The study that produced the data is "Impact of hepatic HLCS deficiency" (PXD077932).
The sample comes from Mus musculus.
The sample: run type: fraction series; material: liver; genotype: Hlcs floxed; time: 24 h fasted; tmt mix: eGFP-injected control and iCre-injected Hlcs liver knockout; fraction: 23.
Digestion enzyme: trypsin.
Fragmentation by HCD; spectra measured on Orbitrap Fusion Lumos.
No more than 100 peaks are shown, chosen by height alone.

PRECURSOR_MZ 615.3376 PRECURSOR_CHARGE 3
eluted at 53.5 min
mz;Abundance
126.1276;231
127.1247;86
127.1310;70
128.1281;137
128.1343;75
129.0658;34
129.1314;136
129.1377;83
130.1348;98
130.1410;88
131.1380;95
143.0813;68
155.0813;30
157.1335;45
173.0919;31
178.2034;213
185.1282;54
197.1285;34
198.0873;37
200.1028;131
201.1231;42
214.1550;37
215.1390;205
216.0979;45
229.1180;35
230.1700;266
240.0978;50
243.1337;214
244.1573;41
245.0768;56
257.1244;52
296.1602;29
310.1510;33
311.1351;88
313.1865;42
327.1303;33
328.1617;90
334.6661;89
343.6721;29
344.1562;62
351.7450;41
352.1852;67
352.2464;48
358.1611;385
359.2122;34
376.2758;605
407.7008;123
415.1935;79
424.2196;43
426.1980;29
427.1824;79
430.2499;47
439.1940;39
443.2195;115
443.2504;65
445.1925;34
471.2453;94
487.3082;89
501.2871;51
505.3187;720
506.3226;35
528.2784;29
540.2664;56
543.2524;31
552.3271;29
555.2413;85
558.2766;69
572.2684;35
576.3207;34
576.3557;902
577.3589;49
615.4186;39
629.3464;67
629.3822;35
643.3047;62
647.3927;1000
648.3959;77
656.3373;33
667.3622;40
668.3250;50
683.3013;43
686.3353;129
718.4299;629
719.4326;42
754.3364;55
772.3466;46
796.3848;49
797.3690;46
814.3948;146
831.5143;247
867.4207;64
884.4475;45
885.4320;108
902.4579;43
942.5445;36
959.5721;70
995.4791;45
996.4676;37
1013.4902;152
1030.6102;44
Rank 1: IEDLSQQAQLAAAEK(tmt)
Reliability: 0.99
Modifications: a TMT 6/10/11-plex tag on K15 | Calculated mass: 1842.9890 Da | Intensity explained: 80% | Backbone bonds with an ion: 13 of 14 | Source protein: Nascent polypeptide-associated complex subunit alpha (Naca, Q60817) | Protein positions: 128-142 | Taxon: Mus musculus | Precursor neutral mass: 1842.991 Da | Order not shown by the fragments: I1-E2
Labelled peaks: 126.1276 = reporter ion | 127.1247 = reporter ion | 127.1310 = reporter ion | 128.1281 = reporter ion | 128.1343 = reporter ion | 129.1314 = reporter ion | 129.1377 = reporter ion | 130.1348 = reporter ion | 130.1410 = reporter ion | 131.1380 = reporter ion | 143.0813 = internal AA | 157.1335 = internal LA-CO | 185.1282 = internal LA | 198.0873 = internal SQ-H2O | 200.1028 = internal QA | 201.1231 = internal LS | 215.1390 = a2 | 216.0979 = internal SQ | 229.1180 = internal DL | 230.1700 = whole tag | 243.1337 = b2 | 244.1573 = y2-H2O^2+ | 245.0768 = internal ED | 257.1244 = internal QQ | 313.1865 = internal AQL | 328.1617 = internal QQA | 344.1562 = internal SQQ | 358.1611 = b3 | 376.2758 = y1 | 415.1935 = internal SQQA | 443.2504 = a4 | 445.1925 = internal EDLS | 471.2453 = b4 | 487.3082 = y2-H2O | 505.3187 = y2 | 506.3226 = y2 isotope | 540.2664 = b5-H2O | 558.2766 = b5 | 576.3557 = y3 | 577.3589 = y3 isotope | 629.3822 = y4-H2O | 647.3927 = y4 | 648.3959 = y4 isotope | 668.3250 = b6-H2O | 686.3353 = b6 | 718.4299 = y5 | 719.4326 = y5 isotope | 796.3848 = b7-H2O | 797.3690 = b7-NH3 | 814.3948 = b7 | 831.5143 = y6 | 867.4207 = b8-H2O | 885.4320 = b8 | 942.5445 = y7-NH3 | 959.5721 = y7 | 995.4791 = b9-H2O | 996.4676 = b9-NH3 | 1013.4902 = b9 | 1030.6102 = y8